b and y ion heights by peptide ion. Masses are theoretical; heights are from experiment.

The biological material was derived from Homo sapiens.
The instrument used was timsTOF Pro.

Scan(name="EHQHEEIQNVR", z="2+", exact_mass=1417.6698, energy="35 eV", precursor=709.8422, mz=[267.109, 274.187, 388.230, 395.167, 516.289, 532.226, 629.373, 661.269, 758.416, 790.311, 887.458, 903.396, 1024.517, 1145.497, 1152.576, 1244.565], I=[68, 9, 17, 100, 21, 15, 42, 25, 27, 9, 69, 19, 31, 10, 15, 4], annotation=["b2", "y2", "y3", "b3", "y4", "b4", "y5", "b5", "y6", "b6", "y7", "b7", "y8", "b9", "y9", "b10"])

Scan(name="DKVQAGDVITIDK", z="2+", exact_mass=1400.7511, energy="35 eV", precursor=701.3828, mz=[244.129, 262.140, 343.198, 375.224, 471.256, 476.271, 542.293, 589.356, 688.424, 714.342, 803.451, 860.472, 926.494, 931.509, 1027.542, 1059.568, 1140.626, 1158.636], I=[55, 81, 48, 49, 100, 76, 42, 42, 50, 22, 40, 53, 47, 75, 42, 42, 24, 10], annotation=["b2", "y2", "b3", "y3", "b4", "y4", "b5", "y5", "y6", "b7", "y7", "y8", "b9", "y9", "b10", "y10", "b11", "y11"])

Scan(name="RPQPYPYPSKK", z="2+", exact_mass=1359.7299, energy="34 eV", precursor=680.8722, mz=[254.161, 275.208, 362.240, 459.293, 622.356, 642.336, 719.409, 902.452, 1204.636], I=[9, 40, 74, 100, 24, 99, 31, 24, 67], annotation=["b2", "y2", "y3", "y4", "y5", "b5", "y6", "b7", "y10"])

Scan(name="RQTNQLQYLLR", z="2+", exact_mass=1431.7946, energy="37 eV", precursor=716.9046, mz=[285.167, 386.215, 500.258, 564.350, 628.316, 741.400, 805.493, 869.459, 1032.522, 1047.595, 1145.606, 1258.690], I=[71, 48, 58, 100, 58, 30, 14, 49, 78, 52, 53, 16], annotation=["b2", "b3", "b4", "y4", "b5", "b6", "y6", "b7", "b8", "y8", "b9", "b10"])

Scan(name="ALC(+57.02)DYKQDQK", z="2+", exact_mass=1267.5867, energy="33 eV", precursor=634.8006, mz=[275.171, 345.159, 390.198, 460.186, 518.257, 646.352, 809.415, 879.403, 924.442, 994.430, 1084.473, 1122.488, 1197.557], I=[77, 56, 100, 13, 50, 64, 40, 97, 58, 38, 90, 24, 24], annotation=["y2", "b3", "y3", "b4", "y4", "y5", "y6", "b7", "y7", "b8", "y8", "b9", "y9"])

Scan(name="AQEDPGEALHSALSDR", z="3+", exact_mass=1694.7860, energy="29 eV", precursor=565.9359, mz=[290.146, 324.669, 393.199, 485.259, 490.262, 541.225, 648.331, 660.315, 703.831, 761.344, 785.390], I=[37, 71, 80, 100, 99, 10, 50, 9, 61, 59, 9], annotation=["y2", "y6^2+", "y7^2+", "y9^2+", "y4", "b5", "y6", "b13^2+", "b14^2+", "b15^2+", "y7"])